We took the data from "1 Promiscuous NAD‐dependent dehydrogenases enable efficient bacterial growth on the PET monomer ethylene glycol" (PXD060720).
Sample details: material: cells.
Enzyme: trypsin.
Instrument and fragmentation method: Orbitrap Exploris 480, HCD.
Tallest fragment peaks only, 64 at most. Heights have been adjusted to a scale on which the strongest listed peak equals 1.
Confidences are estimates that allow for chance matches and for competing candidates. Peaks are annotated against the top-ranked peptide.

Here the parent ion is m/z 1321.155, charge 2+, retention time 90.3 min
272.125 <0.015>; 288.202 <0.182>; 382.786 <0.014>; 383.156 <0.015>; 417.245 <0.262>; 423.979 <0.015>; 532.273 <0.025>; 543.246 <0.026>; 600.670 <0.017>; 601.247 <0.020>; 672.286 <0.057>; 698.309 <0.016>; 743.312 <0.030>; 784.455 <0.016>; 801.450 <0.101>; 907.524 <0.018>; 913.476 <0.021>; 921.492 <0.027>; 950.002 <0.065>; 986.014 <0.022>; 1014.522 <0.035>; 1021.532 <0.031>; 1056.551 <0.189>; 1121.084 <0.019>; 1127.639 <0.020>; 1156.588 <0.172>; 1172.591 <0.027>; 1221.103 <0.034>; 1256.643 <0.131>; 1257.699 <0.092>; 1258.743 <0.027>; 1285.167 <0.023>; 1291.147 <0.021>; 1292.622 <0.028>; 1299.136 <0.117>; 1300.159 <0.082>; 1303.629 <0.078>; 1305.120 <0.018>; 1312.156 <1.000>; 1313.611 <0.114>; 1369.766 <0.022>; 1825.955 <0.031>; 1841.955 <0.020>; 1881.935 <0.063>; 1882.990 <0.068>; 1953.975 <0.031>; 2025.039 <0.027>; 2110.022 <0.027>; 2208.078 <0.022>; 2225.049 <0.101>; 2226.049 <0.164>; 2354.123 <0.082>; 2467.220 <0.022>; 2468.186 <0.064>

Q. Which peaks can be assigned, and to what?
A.
288.20,y2+ +LR
417.25,y3+ +E
532.27,y4+ +D
801.45,y6+ +IR
1257.70,y10+
1841.96,y15+
921.49,y15++
950.00,y16++ +G
1056.55,y19++ +AAA
1121.08,y20++ +E
1156.59,y21++ +A
1221.10,y22++ +E
1256.64,y23++ +A
601.25,b6+
672.29,b7+ +A
743.31,b8+ +A
2110.02,b20+
2225.05,b21+ +D
2354.12,b22+ +E
2467.22,b23+ +L
913.48,y7-NH3+
1014.52,y8-NH3+
1881.94,y16-NH3+
383.16,b4-H2O+
1312.16,p-H2O++
272.13,internal AEA
2226.05,b21+ M+1

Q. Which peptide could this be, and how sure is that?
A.
  EAEAEAAAGPTQEELLTEIRDELR [0.99]

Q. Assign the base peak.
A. Assignment for m/z 1312.156: p-H2O++, i.e. the whole peptide after loss of water.

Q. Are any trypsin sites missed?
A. Missed cleavage count: 1; located after R20.